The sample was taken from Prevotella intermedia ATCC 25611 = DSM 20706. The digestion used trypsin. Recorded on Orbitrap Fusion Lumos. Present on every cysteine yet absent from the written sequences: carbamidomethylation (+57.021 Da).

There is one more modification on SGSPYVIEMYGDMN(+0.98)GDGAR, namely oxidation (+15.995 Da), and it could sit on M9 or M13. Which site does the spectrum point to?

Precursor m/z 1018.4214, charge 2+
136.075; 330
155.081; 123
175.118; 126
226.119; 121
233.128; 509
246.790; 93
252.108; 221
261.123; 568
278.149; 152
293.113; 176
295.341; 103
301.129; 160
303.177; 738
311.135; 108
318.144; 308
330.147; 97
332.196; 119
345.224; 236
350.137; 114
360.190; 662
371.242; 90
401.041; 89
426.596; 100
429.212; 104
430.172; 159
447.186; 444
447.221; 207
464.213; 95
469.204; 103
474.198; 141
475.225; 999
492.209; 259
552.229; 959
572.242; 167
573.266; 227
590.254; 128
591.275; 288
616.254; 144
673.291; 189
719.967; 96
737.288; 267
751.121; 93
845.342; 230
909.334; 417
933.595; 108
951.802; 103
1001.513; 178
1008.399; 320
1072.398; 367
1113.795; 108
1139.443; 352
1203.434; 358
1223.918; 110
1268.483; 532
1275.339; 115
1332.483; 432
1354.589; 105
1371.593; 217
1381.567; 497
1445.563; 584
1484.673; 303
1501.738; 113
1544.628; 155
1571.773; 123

Placement on M13 fits y7 at 737.288, y9 at 909.334 and y10 at 1072.398; placement on M9 does not. Answer: M13 (SGSPYVIEMYGDM(+15.99)N(+0.98)GDGAR).

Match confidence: very high, 99%
Peak annotations:
| m/z | ion |
|---|---|
| 175.12 | y1 |
| 303.18 | y3 |
| 475.23 | y5 |
| 590.25 | y6 |
| 737.29 | y7 |
| 909.33 | y9 |
| 1072.40 | y10 |
| 1203.43 | y11 |
| 1332.48 | y12 |
| 1445.56 | y13 |
| 1544.63 | y14 |
| 492.21 | b5 |
| 591.28 | b6 |
| 572.24 | y6-H2O |
| 673.29 | y7-CH4SO |
| 1008.40 | y10-CH4SO |
| 1139.44 | y11-CH4SO |
| 1268.48 | y12-CH4SO |
| 1381.57 | y13-CH4SO |
| 845.34 | y15-H2O++ |
| 311.14 | b4-H2O |
| 474.20 | b5-H2O |
| 573.27 | b6-H2O |
| 464.21 | a5 |
| 360.19 | internal PYV |
| 447.22 | internal SPYV |
| 136.08 | Y immonium |